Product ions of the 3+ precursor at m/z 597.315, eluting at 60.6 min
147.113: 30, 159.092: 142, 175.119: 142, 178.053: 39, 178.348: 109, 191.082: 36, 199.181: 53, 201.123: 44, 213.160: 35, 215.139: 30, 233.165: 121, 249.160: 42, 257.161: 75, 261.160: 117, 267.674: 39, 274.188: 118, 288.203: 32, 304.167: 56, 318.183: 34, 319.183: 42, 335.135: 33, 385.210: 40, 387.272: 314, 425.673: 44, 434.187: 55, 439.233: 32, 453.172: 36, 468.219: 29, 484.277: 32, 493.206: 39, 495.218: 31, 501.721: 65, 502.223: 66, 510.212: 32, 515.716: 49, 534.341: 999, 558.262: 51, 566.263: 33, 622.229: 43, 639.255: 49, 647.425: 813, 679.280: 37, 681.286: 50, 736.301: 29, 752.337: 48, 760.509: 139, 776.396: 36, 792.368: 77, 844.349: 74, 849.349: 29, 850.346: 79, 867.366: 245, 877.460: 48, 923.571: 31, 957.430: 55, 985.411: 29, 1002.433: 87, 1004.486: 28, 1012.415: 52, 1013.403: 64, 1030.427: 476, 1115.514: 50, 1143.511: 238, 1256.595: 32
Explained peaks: y4+ at 534.341, y5+ at 647.425, b8+ at 1030.427, y3+ at 387.272, b7+ at 867.366, b9+ at 1143.511, y1+ at 175.119, W immonium at 159.092, y6+ at 760.509, LF-CO internal at 233.165, y2+ at 274.188, LF internal at 261.160, a8+ at 1002.433, y2-NH3+ at 257.161, b7++ at 434.187, b8-H2O+ at 1012.415, a9+ at 1115.514, b8++ at 515.716, b5+ at 639.255, b6+ at 752.337, y4++ at 267.674, GEHE internal at 453.172, IV internal at 213.160, b4+ at 510.212, b10+ at 1256.595, HELD internal at 495.218, y7+ at 923.571, b7-H2O+ at 849.349
Sequence: WGEHELDYLLFIVR - very strong
Formula: C86H124N20O22
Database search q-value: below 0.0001
Order taken from the database: W1-H4

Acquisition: The biological source of the sample is Arabidopsis thaliana. The digesting enzyme was trypsin. Spectra were recorded on Orbitrap Fusion Lumos using HCD fragmentation.